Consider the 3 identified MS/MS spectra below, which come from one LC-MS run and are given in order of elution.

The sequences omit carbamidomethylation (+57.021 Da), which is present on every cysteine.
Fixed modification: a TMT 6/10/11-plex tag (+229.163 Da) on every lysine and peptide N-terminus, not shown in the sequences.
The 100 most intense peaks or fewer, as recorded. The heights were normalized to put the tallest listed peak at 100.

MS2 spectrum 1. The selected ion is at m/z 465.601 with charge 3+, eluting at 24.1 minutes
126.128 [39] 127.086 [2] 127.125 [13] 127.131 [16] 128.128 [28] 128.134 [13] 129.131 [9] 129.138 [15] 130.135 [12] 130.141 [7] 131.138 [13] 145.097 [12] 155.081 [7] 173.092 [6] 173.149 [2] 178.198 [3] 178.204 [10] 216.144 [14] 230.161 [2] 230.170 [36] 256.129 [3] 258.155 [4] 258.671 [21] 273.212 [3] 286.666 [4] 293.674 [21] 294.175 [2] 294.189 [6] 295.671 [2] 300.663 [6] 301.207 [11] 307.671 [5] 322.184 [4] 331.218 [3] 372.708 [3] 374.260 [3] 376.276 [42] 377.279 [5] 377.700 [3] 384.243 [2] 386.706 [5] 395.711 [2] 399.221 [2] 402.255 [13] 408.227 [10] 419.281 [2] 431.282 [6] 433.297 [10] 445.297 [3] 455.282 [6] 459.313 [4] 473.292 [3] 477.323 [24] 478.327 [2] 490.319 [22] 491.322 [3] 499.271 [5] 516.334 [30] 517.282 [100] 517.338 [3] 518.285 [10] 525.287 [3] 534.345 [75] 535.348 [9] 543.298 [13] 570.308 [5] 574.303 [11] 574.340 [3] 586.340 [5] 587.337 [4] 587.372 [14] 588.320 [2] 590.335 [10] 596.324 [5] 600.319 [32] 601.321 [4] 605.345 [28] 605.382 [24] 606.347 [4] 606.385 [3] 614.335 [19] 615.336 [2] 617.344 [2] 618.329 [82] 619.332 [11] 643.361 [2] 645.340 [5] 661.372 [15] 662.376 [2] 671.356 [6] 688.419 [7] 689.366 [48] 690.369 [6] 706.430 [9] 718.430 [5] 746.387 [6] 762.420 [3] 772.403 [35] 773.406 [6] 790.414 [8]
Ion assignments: 517.28 (b3), 618.33 (b4), 534.35 (y3), 689.37 (b5), 376.28 (y1), 126.13 (reporter ion), 230.17 (tag ion), 772.40 (b6-H2O), 600.32 (b4-H2O), 516.33 (y3-H2O), 128.13 (reporter ion), 477.32 (y2), 605.38 (y4), 258.67 (y3-H2O(2+)), 127.13 (reporter ion), 661.37 (a5), 129.14 (reporter ion), 587.37 (y4-H2O), 131.14 (reporter ion), 402.26 (b2), 128.13 (reporter ion), 127.13 (reporter ion), 145.10 (int TA-CO), 130.14 (reporter ion), 619.33 (b4+i), 301.21 (b1), 590.34 (a4), 518.29 (b3+i), 535.35 (y3+i), 706.43 (y5), 129.13 (reporter ion), 790.41 (b6), 130.14 (reporter ion), 155.08 (int TA-H2O), 688.42 (y5-H2O), 773.41 (b6-H2O+i), 173.09 (int TA), 671.36 (b5-H2O), 294.19 (y4-H2O(2+)), 690.37 (b5+i), 377.28 (y1+i), 499.27 (b3-H2O), 459.31 (y2-H2O), 601.32 (b4-H2O+i), 606.39 (y4+i), 517.34 (y3-H2O+i), 273.21 (a1), 374.26 (a2), 762.42 (a6), 230.16 (y2-H2O(2+)), 478.33 (y2+i), 662.38 (a5+i), 384.24 (b2-H2O)
Candidate: ATDTATAGTK
Reliability: 99%
Other possibilities: none
Calculated mass: 1393.7819 Da | Residues whose order the peaks leave open: none

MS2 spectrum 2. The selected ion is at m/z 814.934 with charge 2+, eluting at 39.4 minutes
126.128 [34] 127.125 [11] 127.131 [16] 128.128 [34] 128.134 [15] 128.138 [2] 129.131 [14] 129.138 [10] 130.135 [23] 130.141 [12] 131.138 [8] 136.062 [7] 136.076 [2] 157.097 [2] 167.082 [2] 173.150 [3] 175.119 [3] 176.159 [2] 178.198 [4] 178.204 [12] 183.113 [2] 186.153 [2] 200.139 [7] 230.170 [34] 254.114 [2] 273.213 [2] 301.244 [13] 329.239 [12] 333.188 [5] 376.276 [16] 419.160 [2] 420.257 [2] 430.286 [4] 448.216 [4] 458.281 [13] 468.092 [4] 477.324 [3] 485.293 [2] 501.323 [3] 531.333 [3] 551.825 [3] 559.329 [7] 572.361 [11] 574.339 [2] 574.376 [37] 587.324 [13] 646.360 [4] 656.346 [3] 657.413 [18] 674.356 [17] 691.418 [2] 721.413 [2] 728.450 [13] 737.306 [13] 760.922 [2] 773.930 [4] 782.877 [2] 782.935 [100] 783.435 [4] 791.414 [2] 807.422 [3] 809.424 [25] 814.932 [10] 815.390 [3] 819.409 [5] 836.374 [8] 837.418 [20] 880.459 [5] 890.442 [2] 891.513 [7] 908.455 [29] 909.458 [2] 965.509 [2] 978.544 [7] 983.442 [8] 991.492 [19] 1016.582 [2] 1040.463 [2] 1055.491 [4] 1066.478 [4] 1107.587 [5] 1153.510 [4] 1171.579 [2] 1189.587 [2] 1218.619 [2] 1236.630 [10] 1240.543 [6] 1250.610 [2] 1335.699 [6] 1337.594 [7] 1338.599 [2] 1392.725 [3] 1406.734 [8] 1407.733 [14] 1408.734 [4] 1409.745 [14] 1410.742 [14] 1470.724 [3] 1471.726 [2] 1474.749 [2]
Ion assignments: 782.94 (prec-CH4SO(2+)), 574.38 (y3), 230.17 (tag ion), 126.13 (reporter ion), 128.13 (reporter ion), 908.46 (b6), 809.42 (a5), 130.14 (reporter ion), 837.42 (b5), 991.49 (b7-CH4SO), 657.41 (y4-CH4SO), 674.36 (b4), 376.28 (y1), 127.13 (reporter ion), 128.13 (reporter ion), 129.13 (reporter ion), 458.28 (b2), 728.45 (y5-CH4SO), 587.32 (b3), 301.24 (a1), 329.24 (b1), 130.14 (reporter ion), 127.13 (reporter ion), 814.93 (prec(2+)), 1236.63 (y9-CH4SO), 129.14 (reporter ion), 131.14 (reporter ion), 978.54 (y7-CH4SO), 559.33 (a3), 891.51 (y6-CH4SO), 1107.59 (y8-CH4SO), 880.46 (a6), 819.41 (b5-H2O), 646.36 (a4), 430.29 (a2), 783.44 (prec-CH4SO(2+)+i), 1055.49 (b7), 477.32 (y2), 656.35 (b4-H2O), 1189.59 (b9-CH4SO), 909.46 (b6+i), 1171.58 (y8), 128.14 (reporter ion), 136.08 (imm(Y)), 890.44 (b6-H2O), 721.41 (y4)
Candidate: VEESYAM[Oxidation]PTK
Reliability: 99%
Other possibilities: none
Calculated mass: 1627.8533 Da | Residues whose order the peaks leave open: none

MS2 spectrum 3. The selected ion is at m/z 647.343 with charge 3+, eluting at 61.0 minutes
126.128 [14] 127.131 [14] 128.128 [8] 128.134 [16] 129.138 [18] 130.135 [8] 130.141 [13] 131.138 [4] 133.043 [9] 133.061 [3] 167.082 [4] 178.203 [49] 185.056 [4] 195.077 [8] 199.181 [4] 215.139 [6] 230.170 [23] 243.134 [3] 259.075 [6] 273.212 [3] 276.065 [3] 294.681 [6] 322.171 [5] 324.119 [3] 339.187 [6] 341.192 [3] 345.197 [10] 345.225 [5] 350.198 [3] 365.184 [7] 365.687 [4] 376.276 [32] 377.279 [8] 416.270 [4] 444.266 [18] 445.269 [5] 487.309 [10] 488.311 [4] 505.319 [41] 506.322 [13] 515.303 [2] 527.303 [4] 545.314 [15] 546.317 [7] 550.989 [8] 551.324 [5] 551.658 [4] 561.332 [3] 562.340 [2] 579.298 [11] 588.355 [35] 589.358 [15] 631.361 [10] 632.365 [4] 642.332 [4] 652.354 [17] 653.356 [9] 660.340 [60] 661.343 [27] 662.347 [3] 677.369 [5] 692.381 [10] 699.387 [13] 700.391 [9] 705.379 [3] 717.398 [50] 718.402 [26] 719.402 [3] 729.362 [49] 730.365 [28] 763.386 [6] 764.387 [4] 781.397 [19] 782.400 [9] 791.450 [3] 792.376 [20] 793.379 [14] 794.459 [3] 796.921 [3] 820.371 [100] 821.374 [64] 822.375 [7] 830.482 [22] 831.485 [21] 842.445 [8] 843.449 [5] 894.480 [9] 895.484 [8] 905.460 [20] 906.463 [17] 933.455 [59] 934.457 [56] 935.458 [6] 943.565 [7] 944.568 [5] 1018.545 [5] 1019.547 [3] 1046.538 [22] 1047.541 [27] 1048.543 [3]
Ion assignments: 820.37 (b5), 821.37 (b5+i), 660.34 (b4), 933.46 (b6), 934.46 (b6+i), 717.40 (y4-CH4SO), 505.32 (y2), 588.36 (y3-CH4SO), 376.28 (y1), 1047.54 (b7+i), 661.34 (b4+i), 718.40 (y4-CH4SO+i), 230.17 (tag ion), 830.48 (y5-CH4SO), 1046.54 (b7), 831.49 (y5-CH4SO+i), 905.46 (a6), 792.38 (a5), 781.40 (y4), 444.27 (b2), 129.14 (reporter ion), 906.46 (a6+i), 652.35 (y3), 128.13 (reporter ion), 589.36 (y3-CH4SO+i), 545.31 (b3), 127.13 (reporter ion), 126.13 (reporter ion), 793.38 (a5+i), 506.32 (y2+i), 130.14 (reporter ion), 345.20 (b1), 487.31 (y2-H2O), 653.36 (y3+i), 894.48 (y5), 133.04 (imm(C(cam))), 782.40 (y4+i), 377.28 (y1+i), 128.13 (reporter ion), 895.48 (y5+i), 130.14 (reporter ion), 822.38 (b5+2i), 546.32 (b3+i), 943.57 (y6-CH4SO), 935.46 (b6+2i), 763.39 (y4-H2O), 215.14 (int IE-CO), 944.57 (y6-CH4SO+i), 1018.55 (a7), 445.27 (b2+i), 764.39 (y4-H2O+i), 642.33 (b4-H2O), 416.27 (a2), 488.31 (y2-H2O+i), 527.30 (b3-H2O), 131.14 (reporter ion), 1019.55 (a7+i), 1048.54 (b7+2i), 662.35 (b4+2i), 276.07 (int DC), 719.40 (y4-CH4SO+2i), 243.13 (int IE)
Candidate: DVTDCLLIEM[Oxidation]EK
Reliability: 99%
Other possibilities: none
Calculated mass: 1939.0048 Da | Residues whose order the peaks leave open: none

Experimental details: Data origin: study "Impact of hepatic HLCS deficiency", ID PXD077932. The sample was obtained from Mus musculus. Recorded for this sample: run type: fraction series; material: liver; genotype: Hlcs floxed; time: 24 h fasted; tmt mix: eGFP-injected control and iCre-injected Hlcs liver knockout; fraction: 16. Peptides were produced with trypsin as the protease. Measured on Orbitrap Fusion Lumos (HCD).